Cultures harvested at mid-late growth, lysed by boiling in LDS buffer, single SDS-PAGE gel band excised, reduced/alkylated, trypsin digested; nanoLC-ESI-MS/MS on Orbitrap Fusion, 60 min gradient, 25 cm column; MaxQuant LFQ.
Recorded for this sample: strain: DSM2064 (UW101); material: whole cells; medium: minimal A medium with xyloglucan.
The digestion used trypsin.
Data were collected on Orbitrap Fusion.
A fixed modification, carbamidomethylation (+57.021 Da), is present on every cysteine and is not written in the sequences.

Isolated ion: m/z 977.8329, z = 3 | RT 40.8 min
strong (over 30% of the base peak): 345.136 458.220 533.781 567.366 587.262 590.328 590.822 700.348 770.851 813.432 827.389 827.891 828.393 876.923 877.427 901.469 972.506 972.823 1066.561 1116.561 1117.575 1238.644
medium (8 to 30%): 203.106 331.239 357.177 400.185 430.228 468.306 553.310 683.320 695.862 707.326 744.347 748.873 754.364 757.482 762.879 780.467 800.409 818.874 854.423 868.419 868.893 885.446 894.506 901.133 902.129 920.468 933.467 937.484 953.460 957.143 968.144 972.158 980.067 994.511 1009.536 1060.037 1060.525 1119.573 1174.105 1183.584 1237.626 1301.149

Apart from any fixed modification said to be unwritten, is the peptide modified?
The answer is no.

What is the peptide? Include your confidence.
1. TENIEILMNHDTLEVLGDNNVVHAIK | 99%

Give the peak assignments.
331.24 y3, 567.37 y5, 780.47 y7, 894.51 y8, 1009.54 y9, 1066.56 y10, 533.78 y10^2+, 590.33 y11^2+, 937.48 y17^2+, 994.51 y18^2+, 1060.04 y19^2+, 1116.56 y20^2+, 1237.63 y22^2+, 901.13 y24^3+, 345.14 b3, 458.22 b4, 587.26 b5, 700.35 b6, 813.43 b7, 762.88 b13^2+, 827.39 b14^2+, 876.92 b15^2+, 933.47 b16^2+, 1301.15 b23^2+, 695.86 y13-17^2+, 683.32 b6-17, 754.36 b13-17^2+, 818.87 b14-17^2+, 868.42 b15-17^2+, 953.46 b17-17^2+, 203.11 a2, 430.23 a4, 972.16 precursor-17^3+, 357.18 int ENI, 827.89 b14^2+ isotope, 828.39 b14^2+ 2nd isotope, 877.43 b15^2+ isotope, 901.47 y24^3+ isotope